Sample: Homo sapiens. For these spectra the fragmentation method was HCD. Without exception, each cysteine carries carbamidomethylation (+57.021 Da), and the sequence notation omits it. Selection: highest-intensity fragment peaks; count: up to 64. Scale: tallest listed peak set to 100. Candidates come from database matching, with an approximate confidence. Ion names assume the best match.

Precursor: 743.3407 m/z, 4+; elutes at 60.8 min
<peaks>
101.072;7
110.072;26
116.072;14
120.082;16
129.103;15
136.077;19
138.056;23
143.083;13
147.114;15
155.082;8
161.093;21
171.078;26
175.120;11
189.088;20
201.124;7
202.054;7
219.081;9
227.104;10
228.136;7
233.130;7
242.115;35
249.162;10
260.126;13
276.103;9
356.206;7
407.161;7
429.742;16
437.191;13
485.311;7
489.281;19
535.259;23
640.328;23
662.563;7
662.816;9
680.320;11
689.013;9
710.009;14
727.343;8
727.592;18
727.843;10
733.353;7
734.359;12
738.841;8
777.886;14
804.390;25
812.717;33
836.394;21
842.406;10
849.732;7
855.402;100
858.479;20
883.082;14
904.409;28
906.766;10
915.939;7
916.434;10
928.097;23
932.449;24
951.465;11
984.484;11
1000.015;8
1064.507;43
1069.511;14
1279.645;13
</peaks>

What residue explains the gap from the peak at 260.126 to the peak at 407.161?
With a residue mass of 147.035, methionine (M) with oxidation matches the gap of 147.035.

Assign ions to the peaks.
[(101.07, "imm Q"), (110.07, "imm H"), (120.08, "imm F"), (161.09, "a2"), (171.08, "b2-18"), (175.12, "y1"), (189.09, "b2"), (219.08, "internal-AM[+15.9949]"), (227.10, "internal-PE"), (228.14, "internal-QV"), (242.12, "b3-18"), (260.13, "b3"), (276.10, "internal-AM[+15.9949]G"), (407.16, "b4"), (489.28, "y4"), (535.26, "y9^2+"), (640.33, "y11^2+"), (710.01, "y19^3+"), (727.34, "p-64^4+"), (727.59, "p-64^4+ 13C"), (727.84, "p-64^4+ 13C2"), (733.35, "y6"), (738.84, "p-18^4+"), (777.89, "y14^2+"), (804.39, "y7"), (812.72, "y23^3+"), (836.39, "y24^3+"), (842.41, "y15^2+"), (855.40, "y25^3+"), (904.41, "y26^3+"), (915.94, "y16^2+"), (916.43, "y16^2+ 13C"), (928.10, "y27^3+"), (932.45, "y8"), (951.47, "y17^2+"), (1064.51, "y19^2+"), (1069.51, "y9"), (1279.65, "y11")]

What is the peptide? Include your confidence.
STAM[+15.9949]GAGGGHPEAFESSTPLHQAEDSQVR
Assignment confidence: very high, 99%

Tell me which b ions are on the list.
b2, b3 and b4.

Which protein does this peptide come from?
Alpha-2-macroglobulin-like protein 1 (A2ML1, A8K2U0), residues 702 to 730.